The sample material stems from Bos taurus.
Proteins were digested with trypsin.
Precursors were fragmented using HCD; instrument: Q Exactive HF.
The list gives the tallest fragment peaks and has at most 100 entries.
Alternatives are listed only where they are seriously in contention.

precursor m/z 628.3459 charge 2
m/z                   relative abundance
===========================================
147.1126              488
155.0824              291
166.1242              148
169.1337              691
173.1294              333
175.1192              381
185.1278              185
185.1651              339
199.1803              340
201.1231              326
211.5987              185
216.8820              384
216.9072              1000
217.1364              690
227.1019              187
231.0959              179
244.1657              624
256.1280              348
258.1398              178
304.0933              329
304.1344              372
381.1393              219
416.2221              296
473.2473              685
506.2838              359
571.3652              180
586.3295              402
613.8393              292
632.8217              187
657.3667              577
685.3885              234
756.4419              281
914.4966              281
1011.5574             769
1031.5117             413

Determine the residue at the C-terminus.
That is arginine (R).

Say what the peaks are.
y(1) +R = 175.1192 | y(4) +PSG = 416.2221 | y(5) +G = 473.2473 | y(6) +L = 586.3295 | y(7) +A = 657.3667 | y(8) +V = 756.4419 | y(10) +GT = 914.4966 | y(11) +P = 1011.5574 | y(11)^2+ = 506.2838 | a(2) = 217.1364 | int PGT = 256.1280

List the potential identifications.
IMPGTVALGPSGR
ID confidence: confident, 99%
Next best: n/a

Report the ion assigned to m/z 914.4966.
The annotation at m/z 914.4966 is y(10), which stands for the last 10 residues (GTVALGPSGR), charge 1+.

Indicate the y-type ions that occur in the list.
y1, y4, y5, y6, y7, y8, y10 and y11.

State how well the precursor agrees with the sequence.
The m/z should be 628.3450 in theory, so the error is +1.4 ppm.

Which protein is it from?
G protein regulated inducer of neurite outgrowth 1 (GPRIN1, F1N748), residues 305 to 317.